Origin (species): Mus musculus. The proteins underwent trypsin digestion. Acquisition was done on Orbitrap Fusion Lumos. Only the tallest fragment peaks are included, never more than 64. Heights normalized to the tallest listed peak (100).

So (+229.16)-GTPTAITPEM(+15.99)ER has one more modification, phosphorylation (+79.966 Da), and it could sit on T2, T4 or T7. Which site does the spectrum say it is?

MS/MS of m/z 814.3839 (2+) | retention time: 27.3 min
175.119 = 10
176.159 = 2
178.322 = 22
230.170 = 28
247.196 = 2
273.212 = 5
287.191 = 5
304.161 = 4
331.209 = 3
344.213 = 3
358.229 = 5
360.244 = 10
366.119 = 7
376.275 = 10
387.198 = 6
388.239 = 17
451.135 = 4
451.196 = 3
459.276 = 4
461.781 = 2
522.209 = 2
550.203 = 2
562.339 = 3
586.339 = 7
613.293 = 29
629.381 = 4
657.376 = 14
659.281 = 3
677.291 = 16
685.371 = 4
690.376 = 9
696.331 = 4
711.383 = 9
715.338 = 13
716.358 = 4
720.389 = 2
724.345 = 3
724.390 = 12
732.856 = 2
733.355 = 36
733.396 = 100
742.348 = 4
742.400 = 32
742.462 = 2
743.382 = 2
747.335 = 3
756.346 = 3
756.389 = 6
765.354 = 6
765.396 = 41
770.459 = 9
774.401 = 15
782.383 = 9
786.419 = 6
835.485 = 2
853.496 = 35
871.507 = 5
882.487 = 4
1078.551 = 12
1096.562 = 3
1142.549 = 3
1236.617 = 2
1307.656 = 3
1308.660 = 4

Modification at T7 explains b4 at 586.339, b5 at 657.376 and b6 at 770.459; modification at T4 does not. b2 at 388.239, b5 at 657.376 and b6 at 770.459: consistent with T7, not with T2. Position of the modification: T7. Written out: (+229.16)-GTPTAIT(+79.97)PEM(+15.99)ER.

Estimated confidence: firm
Marked peaks: 175.12 y1; 304.16 y2; 451.20 y3; 677.29 y5; 287.19 b1; 388.24 b2; 586.34 b4; 657.38 b5; 770.46 b6; 387.20 y3-64; 613.29 y5-64; 659.28 y5-18; 1142.55 y10-98; 853.50 b7-98; 360.24 a2; 629.38 a5; 742.46 a6; 765.40 prec-98(2+); 782.38 prec-64(2+); 230.17 intact tag